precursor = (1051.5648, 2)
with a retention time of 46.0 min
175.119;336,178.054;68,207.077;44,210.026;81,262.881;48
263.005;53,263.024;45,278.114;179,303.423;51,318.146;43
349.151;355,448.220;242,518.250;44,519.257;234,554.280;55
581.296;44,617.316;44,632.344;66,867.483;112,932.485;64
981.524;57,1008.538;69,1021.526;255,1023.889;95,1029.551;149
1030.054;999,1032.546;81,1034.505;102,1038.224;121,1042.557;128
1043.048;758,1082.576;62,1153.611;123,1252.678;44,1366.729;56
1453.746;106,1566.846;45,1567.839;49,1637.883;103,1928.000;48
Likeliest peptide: [Carbamyl]-YAAVALSNVATNPNRTQLR, probability 40%
Observed mass: 2101.115 Da
Labelled peaks: y1 = 175.119, b1 = 207.077, b2 = 278.114, b3 = 349.151, b4 = 448.220, b5 = 519.257, b6 = 632.344, y7-NH3 = 867.483, b9 = 932.485, y8-NH3 = 981.524, parent-H2O 2+ = 1042.557, parent-NH3 2+ = 1043.048, y9-NH3 = 1082.576, y10-NH3 = 1153.611, y11-NH3 = 1252.678, y12-NH3 = 1366.729, y13-NH3 = 1453.746, y14-NH3 = 1566.846, y14-NH3 iso1 = 1567.839, y15-NH3 = 1637.883, b18 = 1928.000

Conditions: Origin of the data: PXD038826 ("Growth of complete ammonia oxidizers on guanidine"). The material is from Candidatus Nitrospira inopinata. Proteolysis: trypsin. Acquired on Q Exactive HF with HCD.